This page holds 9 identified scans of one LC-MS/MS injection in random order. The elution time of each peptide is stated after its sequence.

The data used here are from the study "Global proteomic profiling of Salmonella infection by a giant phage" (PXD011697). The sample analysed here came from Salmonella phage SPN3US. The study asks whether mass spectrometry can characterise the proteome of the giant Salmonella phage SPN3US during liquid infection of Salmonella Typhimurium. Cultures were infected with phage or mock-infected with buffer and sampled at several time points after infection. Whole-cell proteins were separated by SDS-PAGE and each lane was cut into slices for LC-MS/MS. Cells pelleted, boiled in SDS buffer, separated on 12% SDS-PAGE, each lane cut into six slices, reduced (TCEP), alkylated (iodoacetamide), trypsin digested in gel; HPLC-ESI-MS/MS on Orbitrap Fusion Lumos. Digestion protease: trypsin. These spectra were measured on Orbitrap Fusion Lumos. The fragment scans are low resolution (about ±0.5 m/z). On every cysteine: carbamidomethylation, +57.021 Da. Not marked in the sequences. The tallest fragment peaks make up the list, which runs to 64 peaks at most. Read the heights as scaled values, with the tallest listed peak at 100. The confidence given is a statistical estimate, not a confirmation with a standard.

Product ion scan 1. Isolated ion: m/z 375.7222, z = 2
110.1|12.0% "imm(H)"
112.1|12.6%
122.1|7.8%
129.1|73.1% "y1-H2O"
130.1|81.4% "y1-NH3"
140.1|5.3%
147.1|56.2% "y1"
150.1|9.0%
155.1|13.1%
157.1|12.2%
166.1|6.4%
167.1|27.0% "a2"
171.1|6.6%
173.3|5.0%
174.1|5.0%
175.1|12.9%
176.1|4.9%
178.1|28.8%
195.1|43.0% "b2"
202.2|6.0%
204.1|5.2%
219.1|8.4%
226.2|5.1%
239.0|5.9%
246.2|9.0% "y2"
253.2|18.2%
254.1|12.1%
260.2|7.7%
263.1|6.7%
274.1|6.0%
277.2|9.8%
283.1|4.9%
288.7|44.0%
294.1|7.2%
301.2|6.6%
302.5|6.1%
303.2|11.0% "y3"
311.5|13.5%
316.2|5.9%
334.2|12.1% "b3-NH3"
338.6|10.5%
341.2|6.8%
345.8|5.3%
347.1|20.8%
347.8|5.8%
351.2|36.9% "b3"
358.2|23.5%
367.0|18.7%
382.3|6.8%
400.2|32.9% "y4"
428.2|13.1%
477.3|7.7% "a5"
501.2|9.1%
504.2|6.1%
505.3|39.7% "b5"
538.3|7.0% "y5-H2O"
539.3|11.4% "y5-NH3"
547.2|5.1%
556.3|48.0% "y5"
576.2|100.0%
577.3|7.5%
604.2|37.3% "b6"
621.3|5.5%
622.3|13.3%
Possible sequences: {"GHRPGVK": "high"}
RT: 27.0 min

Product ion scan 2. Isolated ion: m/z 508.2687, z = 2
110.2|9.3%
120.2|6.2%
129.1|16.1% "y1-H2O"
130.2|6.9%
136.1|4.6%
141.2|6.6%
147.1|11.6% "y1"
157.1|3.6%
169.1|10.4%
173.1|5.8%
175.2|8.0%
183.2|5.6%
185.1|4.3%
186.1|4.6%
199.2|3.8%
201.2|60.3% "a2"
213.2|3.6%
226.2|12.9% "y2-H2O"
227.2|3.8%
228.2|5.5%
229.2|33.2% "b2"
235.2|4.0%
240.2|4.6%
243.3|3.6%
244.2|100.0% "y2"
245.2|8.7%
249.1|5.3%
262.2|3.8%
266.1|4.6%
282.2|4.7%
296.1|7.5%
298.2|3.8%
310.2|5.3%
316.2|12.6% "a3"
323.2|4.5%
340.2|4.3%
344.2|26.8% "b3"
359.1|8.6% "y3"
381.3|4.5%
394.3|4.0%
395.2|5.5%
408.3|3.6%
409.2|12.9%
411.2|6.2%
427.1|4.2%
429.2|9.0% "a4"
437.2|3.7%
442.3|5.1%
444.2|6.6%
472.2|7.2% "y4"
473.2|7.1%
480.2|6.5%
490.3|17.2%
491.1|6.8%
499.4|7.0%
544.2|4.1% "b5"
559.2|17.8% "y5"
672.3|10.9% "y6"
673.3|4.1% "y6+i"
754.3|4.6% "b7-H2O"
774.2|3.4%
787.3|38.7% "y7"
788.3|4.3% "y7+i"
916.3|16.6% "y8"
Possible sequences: {"VEDISLDPK": "high"}
RT: 43.9 min

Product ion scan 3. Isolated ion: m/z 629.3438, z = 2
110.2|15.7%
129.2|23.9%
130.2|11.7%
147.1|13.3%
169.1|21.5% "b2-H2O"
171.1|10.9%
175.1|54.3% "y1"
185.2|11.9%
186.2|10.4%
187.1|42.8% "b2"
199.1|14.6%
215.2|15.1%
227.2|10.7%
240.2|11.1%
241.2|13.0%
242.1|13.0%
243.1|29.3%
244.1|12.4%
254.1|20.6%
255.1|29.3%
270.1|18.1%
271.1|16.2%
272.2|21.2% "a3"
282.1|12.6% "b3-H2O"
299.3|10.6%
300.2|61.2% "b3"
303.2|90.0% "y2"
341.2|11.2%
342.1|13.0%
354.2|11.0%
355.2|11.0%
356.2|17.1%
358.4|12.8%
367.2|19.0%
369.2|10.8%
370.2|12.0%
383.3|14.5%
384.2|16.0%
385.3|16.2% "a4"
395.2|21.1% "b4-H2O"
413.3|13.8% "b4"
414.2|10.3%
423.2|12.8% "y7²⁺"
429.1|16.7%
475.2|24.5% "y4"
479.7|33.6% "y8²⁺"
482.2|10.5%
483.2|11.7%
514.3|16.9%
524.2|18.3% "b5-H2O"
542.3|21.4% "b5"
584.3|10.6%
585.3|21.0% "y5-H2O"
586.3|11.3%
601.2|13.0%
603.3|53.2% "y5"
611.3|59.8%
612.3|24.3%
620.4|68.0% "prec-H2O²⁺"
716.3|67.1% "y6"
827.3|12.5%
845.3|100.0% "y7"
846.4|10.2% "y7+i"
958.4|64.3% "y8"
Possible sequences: {"EGIIEIQGDKR": "high"}
RT: 41.5 min

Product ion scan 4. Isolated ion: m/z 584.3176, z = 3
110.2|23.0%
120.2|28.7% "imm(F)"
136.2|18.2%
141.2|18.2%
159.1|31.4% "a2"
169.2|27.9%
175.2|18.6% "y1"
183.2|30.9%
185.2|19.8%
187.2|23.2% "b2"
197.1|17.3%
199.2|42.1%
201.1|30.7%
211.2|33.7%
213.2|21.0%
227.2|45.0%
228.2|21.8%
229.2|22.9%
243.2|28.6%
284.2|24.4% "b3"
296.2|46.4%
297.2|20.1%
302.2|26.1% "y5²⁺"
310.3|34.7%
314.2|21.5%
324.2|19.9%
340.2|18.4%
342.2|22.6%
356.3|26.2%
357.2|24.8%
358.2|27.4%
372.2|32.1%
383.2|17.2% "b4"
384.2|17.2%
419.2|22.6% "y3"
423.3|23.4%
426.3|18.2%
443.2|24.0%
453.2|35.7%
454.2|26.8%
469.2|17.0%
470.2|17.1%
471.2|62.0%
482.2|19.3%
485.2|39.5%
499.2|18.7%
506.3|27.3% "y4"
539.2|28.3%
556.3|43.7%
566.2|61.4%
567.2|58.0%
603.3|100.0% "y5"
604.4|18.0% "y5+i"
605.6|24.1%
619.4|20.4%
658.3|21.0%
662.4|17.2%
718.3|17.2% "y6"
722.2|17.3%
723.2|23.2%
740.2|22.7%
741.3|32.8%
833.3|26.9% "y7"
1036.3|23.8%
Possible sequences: {"GEPVPLVLLDDPSPFR": "high"}
RT: 91.0 min

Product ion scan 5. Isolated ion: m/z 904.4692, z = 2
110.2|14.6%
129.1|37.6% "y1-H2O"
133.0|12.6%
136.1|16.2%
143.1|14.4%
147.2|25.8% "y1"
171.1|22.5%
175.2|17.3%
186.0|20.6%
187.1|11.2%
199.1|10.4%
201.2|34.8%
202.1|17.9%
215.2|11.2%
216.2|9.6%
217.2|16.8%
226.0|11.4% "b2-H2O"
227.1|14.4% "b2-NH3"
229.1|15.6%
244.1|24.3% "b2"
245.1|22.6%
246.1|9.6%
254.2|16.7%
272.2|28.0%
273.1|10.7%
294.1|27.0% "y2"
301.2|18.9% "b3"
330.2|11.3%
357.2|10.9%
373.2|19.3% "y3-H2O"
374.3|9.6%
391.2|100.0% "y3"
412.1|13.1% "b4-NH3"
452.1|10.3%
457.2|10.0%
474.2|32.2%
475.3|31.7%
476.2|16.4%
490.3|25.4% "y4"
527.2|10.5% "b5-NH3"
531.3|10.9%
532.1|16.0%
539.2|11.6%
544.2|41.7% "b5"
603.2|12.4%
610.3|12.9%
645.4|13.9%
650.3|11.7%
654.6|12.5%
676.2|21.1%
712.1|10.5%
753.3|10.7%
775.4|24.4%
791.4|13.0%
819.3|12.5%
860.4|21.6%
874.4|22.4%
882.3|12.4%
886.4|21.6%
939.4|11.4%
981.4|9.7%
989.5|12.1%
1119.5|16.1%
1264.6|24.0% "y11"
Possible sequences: {"DQGKDPAQLEHVVPFK": "high"}
RT: 54.9 min

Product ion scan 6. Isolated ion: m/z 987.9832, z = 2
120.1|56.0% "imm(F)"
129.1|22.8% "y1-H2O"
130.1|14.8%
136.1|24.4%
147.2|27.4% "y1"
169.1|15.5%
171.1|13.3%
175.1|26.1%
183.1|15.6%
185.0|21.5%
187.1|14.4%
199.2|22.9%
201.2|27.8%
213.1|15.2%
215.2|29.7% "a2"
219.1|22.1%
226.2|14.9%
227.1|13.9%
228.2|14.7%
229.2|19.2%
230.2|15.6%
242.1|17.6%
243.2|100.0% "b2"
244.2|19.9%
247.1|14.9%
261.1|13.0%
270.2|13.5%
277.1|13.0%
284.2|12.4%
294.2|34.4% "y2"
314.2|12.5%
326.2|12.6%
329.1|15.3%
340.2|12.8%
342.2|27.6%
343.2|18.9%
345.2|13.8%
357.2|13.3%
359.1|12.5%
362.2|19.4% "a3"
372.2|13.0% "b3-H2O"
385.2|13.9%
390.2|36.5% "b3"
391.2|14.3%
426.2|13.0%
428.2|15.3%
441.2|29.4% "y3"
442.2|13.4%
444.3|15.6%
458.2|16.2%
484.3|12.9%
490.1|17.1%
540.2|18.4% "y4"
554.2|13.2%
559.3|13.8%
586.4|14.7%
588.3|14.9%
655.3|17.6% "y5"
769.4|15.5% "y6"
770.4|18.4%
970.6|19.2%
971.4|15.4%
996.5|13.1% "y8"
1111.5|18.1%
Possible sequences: {"LEFVDNFNNINDVFFK": "high"}
RT: 99.0 min

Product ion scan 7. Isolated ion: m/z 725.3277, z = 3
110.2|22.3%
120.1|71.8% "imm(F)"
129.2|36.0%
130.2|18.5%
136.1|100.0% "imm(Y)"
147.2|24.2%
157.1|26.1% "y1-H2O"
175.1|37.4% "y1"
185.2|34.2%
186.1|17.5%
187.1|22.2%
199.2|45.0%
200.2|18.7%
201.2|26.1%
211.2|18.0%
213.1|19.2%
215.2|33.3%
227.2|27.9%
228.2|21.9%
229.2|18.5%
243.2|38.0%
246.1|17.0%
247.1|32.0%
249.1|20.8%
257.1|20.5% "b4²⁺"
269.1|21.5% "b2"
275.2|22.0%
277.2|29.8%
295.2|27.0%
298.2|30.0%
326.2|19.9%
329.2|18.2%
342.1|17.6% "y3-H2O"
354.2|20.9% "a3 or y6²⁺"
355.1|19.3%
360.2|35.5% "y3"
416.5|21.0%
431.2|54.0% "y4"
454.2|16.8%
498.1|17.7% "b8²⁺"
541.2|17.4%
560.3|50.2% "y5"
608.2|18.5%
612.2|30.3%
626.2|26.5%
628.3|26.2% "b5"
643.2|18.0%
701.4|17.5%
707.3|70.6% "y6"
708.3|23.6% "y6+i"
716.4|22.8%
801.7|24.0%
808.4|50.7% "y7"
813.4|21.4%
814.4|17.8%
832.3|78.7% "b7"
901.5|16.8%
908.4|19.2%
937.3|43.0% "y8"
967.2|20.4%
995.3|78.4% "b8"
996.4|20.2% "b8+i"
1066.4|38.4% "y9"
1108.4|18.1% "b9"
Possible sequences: {"HMLMDFGYLEETFEAGQR": "high"}
RT: 95.2 min

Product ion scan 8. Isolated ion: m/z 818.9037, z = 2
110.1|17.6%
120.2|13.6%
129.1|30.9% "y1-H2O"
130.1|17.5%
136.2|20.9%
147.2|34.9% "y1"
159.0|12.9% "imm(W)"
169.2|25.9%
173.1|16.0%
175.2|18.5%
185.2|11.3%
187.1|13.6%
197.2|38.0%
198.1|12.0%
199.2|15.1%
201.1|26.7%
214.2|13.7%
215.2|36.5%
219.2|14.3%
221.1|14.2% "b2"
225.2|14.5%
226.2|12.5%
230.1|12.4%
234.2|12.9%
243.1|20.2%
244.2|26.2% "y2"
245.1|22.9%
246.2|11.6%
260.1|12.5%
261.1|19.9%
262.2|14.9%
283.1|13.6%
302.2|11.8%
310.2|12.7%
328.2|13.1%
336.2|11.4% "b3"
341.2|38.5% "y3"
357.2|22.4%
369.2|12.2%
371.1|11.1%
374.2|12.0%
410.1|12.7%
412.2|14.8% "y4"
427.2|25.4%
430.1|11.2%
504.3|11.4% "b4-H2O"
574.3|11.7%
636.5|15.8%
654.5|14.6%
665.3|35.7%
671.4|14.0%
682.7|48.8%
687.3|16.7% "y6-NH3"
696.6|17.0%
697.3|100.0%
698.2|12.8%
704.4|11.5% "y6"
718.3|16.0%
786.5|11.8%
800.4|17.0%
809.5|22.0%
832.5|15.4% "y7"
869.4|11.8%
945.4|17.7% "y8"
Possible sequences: {"YGDWAVIQEYAPPK": "high"}
RT: 74.3 min

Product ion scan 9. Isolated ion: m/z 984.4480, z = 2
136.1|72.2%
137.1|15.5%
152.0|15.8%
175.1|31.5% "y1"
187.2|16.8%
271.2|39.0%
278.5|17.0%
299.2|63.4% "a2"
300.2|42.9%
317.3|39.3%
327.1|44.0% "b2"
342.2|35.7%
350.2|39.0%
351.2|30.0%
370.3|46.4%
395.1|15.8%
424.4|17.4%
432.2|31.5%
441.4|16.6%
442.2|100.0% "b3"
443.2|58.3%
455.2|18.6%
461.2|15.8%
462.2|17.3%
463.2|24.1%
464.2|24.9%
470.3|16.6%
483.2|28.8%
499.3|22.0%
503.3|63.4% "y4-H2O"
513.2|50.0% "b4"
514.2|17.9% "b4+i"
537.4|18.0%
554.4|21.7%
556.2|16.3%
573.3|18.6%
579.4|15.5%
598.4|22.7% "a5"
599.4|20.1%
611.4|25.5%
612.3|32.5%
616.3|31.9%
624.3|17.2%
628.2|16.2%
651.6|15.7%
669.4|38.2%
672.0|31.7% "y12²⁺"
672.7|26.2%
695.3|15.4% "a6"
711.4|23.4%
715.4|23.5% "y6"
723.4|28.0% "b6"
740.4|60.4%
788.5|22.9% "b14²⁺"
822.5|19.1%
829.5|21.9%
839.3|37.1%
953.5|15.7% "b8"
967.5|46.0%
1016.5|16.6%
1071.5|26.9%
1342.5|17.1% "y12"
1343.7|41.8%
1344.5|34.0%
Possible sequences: {"YYDALPTEGNEHGQAFR": "high"}
RT: 56.3 min